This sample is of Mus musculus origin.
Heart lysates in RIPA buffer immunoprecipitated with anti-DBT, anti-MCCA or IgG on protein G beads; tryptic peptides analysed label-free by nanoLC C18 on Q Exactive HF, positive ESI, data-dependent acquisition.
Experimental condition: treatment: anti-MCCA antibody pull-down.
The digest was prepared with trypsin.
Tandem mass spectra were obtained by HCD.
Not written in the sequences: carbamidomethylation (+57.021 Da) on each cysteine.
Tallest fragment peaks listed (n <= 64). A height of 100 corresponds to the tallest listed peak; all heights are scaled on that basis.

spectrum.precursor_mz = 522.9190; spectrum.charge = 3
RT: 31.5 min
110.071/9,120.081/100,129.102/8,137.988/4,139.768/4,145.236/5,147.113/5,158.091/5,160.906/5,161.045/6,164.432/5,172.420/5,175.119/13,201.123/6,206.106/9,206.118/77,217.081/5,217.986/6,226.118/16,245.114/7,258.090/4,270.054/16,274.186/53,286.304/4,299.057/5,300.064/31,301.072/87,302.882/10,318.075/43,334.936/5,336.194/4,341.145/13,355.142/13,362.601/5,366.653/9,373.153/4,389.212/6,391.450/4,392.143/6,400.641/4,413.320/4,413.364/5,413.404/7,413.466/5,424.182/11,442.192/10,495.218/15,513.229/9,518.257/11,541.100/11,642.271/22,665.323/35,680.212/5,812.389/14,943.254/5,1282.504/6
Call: (+26.02)-AQDTAELFFEDVR [90%]
Modified residues: an acetaldehyde adduct on the N-terminus
Explained intensity: 43%
Protein match: Long-chain specific acyl-CoA dehydrogenase, mitochondrial (Acadl, P51174)
Species: Mus musculus
Peak annotations:
mz,ion
175.12,y1
274.19,y2
389.21,y3
518.26,y4
665.32,y5
812.39,y6
226.12,b2
341.15,b3
442.19,b4
513.23,b5
642.27,b6
158.09,y1-NH3
424.18,b4-H2O
495.22,b5-H2O
217.08,DT internal
392.14,FED internal
120.08,imm. F